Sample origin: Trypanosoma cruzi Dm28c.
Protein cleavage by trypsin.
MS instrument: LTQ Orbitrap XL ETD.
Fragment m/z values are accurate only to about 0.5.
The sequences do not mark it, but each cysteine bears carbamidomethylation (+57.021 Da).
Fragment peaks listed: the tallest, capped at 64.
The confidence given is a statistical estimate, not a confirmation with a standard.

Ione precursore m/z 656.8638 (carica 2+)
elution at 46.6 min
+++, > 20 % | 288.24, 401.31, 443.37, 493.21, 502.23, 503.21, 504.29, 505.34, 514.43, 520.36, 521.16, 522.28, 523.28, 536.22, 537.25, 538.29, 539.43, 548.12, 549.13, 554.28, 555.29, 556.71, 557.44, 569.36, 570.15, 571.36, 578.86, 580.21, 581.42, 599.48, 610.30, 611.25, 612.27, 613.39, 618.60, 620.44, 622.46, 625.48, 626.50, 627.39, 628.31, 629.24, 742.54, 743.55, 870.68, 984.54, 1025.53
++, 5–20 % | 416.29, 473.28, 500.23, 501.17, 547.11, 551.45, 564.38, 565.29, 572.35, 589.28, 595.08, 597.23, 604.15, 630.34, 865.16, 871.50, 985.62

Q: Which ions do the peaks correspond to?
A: 288.24 is y2 +IR, 401.31 is y3 +L, 514.43 is y4 +L, 742.54 is y6 +VE, 870.68 is y7 +Q, 984.54 is y8 +N, 443.37 is b4, 571.36 is b5 +Q, 1025.53 is b9, 554.28 is b5-NH3, 572.35 is b5 isotope, 743.55 is y6 isotope, 871.50 is y7 isotope, 985.62 is y8 isotope

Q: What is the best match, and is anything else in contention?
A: AEQNQVELLIR (near certain)

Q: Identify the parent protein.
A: Translocon-associated protein subunit beta (TCDM_14105, V5B7D0), residues 187 to 197.